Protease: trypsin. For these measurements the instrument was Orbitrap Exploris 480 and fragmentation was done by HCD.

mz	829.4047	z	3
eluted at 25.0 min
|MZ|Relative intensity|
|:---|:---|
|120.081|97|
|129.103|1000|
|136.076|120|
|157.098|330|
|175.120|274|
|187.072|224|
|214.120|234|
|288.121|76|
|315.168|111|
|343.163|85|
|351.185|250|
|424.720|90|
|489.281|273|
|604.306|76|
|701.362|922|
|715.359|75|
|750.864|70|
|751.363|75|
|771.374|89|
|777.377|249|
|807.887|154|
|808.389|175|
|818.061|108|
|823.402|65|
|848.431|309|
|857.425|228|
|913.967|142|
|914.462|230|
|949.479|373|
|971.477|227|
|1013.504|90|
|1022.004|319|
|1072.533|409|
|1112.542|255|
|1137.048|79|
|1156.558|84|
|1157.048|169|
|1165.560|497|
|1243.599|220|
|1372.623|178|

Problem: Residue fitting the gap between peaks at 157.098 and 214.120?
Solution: Delta = 57.022; match: glycine (G) (residue mass 57.021).

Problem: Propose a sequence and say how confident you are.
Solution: GVGETTDIVNKEMYTFPDKADR
How sure: 99%

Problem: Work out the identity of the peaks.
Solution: 175.120 [y(1)], 489.281 [y(4)], 604.306 [y(5)], 701.362 [y(6)], 351.185 [y(6)(2+)], 848.431 [y(7)], 424.720 [y(7)(2+)], 949.479 [y(8)], 1112.542 [y(9)], 1372.623 [y(11)], 750.864 [y(12)(2+)], 807.887 [y(13)(2+)], 857.425 [y(14)(2+)], 913.967 [y(15)(2+)], 971.477 [y(16)(2+)], 1022.004 [y(17)(2+)], 1072.533 [y(18)(2+)], 1137.048 [y(19)(2+)], 1165.560 [y(20)(2+)], 777.377 [y(20)(3+)], 157.098 [b(2)], 214.120 [b(3)], 343.163 [b(4)], 1156.558 [b(21)(2+)], 1157.048 [y(20)-NH3(2+)], 129.103 [a(2)], 315.168 [a(4)], 823.402 [precursor-H2O(3+)], 1243.599 [precursor(2+)], 187.072 [int(GE)], 288.121 [int(GET)], 120.081 [imm. F], 136.076 [imm. Y], 751.363 [y(12)(2+) 13C], 808.389 [y(13)(2+) 13C], 914.462 [y(15)(2+) 13C]